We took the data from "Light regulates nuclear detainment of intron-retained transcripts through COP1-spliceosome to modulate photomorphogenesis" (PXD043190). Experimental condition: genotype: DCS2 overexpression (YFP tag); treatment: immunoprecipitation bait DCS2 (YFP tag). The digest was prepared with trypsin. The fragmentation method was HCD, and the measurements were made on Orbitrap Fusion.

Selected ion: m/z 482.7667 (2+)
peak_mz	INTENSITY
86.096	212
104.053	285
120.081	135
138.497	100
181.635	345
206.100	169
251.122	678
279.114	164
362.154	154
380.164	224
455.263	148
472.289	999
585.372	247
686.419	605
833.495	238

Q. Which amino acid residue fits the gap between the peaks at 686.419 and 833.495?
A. Difference 147.076, in line with phenylalanine (F) (residue mass 147.068).

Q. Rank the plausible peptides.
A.
- MFTIPSLR (very high)

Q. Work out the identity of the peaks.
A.
- y(4), 472.289
- y(5), 585.372
- y(6), 686.419
- y(7), 833.495
- b(2), 279.114
- b(3), 380.164
- y(4)-NH3, 455.263
- b(3)-H2O, 362.154
- a(2), 251.122
- immonium L/I, 86.096
- immonium M, 104.053
- immonium F, 120.081

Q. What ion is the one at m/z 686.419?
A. m/z 686.419 is y(6): the last 6 residues (TIPSLR), charge 1+.

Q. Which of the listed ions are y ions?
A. y4, y5, y6 and y7.